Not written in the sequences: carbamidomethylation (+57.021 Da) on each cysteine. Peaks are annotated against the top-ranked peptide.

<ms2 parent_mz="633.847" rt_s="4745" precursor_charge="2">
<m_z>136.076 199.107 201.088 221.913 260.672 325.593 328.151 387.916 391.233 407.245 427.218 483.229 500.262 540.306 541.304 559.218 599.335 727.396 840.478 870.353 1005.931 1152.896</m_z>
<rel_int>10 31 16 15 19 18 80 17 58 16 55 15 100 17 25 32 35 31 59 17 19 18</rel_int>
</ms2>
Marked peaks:
ion	m/z
y4	500.262
y5	599.335
y6	727.396
y7	840.478
b2	199.107
b3	328.151
b4	427.218
b5	540.306
internal AE	201.088
Putative IDs:
1. (fo)-VAEVLQVPPMR - highly likely, 90%
Formula: C56H95N15O16S; Matched intensity: 60%; Cleavages seen: 6 of 10; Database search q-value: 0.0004; From protein: NADH dehydrogenase [ubiquinone] flavoprotein 2, mitochondrial (Ndufv2, Q9D6J6); Residues: 100-110; Species: Mus musculus; Observed mass: 1265.679 Da; Residues whose order the peaks leave open: V1-A2, P8-R11

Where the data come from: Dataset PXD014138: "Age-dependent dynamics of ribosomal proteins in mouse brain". The sample was prepared from Mus musculus. Sample conditions: strain: CD-1 IGS. The proteins had been digested by trypsin. The instrument was Orbitrap Fusion.